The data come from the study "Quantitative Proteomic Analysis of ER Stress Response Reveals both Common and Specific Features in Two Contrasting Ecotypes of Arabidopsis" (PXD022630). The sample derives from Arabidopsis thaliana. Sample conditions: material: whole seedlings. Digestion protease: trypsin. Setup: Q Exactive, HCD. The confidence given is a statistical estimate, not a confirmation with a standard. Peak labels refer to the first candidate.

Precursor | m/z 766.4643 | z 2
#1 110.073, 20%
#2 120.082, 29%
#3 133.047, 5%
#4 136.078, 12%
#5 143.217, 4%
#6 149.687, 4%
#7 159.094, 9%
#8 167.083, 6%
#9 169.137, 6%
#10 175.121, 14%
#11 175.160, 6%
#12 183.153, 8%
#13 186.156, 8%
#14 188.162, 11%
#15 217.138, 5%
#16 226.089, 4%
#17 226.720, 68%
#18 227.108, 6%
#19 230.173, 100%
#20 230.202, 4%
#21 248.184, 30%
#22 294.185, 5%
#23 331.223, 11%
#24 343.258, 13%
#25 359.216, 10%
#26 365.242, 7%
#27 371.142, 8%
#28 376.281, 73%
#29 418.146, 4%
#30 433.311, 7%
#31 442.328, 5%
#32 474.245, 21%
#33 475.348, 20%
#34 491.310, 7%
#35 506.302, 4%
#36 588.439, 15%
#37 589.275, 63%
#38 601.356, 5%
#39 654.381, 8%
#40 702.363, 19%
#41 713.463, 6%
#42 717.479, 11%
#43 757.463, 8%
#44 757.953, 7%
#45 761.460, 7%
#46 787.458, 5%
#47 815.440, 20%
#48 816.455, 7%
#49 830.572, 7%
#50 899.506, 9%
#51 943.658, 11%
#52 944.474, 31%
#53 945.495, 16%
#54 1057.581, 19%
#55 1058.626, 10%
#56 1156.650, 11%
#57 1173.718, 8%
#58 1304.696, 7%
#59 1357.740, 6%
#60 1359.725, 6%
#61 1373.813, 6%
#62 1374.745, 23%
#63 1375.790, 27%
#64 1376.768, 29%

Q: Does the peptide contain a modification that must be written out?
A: Yes. The peptide carries the following: a TMT 6/10/11-plex tag on the N-terminus and a TMT 6/10/11-plex tag on K9.

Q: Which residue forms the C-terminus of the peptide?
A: K (lysine).

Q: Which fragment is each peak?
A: y1 376.281, y2 475.348, y3 588.439, y4 717.479, y5 830.572, y6 943.658, y8 1173.718, b1 359.216, b2 474.245, b3 589.275, b4 702.363, b5 815.440, b6 944.474, b7 1057.581, b8 1156.650, a1 331.223, a5 787.458, precursor-H2O(2+) 757.463, precursor-NH3(2+) 757.953, cleaved tag 230.173, b5 13C 816.455

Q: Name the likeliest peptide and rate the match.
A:
- [+229.1629]-EDDILELVK[+229.1629] - very high

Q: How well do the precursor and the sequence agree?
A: Using the theoretical m/z of 766.4528, one obtains an error of +15.0 ppm.

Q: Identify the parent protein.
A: Formyltetrahydrofolate deformylase 1, mitochondrial (PURU1, Q93YQ3), residues 193 to 201 (other genes whose proteins hold it: 1).